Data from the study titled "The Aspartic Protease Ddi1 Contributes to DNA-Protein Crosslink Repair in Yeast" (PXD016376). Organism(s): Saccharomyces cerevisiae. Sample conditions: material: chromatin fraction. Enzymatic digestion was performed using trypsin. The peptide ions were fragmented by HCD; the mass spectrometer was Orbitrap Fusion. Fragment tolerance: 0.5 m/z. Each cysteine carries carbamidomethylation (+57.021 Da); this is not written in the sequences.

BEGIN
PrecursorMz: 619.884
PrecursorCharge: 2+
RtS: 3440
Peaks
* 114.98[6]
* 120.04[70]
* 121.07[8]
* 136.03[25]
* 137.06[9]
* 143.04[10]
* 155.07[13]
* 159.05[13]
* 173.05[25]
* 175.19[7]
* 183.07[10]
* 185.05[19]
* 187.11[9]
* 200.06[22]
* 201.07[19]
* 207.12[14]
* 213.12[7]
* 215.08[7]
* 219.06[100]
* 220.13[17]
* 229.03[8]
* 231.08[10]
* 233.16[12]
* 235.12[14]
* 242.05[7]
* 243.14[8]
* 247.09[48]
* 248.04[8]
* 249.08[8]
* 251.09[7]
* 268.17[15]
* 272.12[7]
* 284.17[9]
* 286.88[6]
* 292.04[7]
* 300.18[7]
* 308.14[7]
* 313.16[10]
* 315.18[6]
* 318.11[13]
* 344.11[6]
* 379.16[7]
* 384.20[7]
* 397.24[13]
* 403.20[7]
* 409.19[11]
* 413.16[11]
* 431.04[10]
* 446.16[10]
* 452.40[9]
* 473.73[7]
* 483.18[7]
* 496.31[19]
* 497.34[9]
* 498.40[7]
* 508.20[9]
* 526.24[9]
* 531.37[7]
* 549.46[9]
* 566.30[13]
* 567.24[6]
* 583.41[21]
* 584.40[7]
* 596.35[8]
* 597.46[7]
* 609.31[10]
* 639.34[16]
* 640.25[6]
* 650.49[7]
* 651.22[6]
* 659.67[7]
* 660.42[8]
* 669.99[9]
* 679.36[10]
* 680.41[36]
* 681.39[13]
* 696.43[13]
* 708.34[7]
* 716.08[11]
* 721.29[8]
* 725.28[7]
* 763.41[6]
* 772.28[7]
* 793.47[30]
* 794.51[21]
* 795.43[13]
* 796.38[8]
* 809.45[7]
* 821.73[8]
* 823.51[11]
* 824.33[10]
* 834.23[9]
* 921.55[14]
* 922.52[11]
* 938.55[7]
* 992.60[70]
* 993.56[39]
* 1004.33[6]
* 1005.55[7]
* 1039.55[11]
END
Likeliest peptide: FVAQIAIVELK[Label:13C(6)15N(2)] [high]
Mods: a heavy SILAC label on K11 | Elemental formula: C53[13C]6H99N11[15N]2O15 | Monoisotopic mass: 1237.7526 Da | Intensity explained: 35% | Measured neutral mass: 1237.753 Da | Residues whose order the peaks leave open: F1-V2
Annotation:
155.07	y1
219.06	a2
229.03	b2-H2O
247.09	b2
251.09	y2-NH3
268.17	y2
300.18	b3-H2O
318.11	b3
379.16	y3-H2O
397.24	y3
446.16	b4
496.31	y4
609.31	y5
680.41	y6
681.39	y6 13C
793.47	y7
921.55	y8
992.60	y9
993.56	y9 13C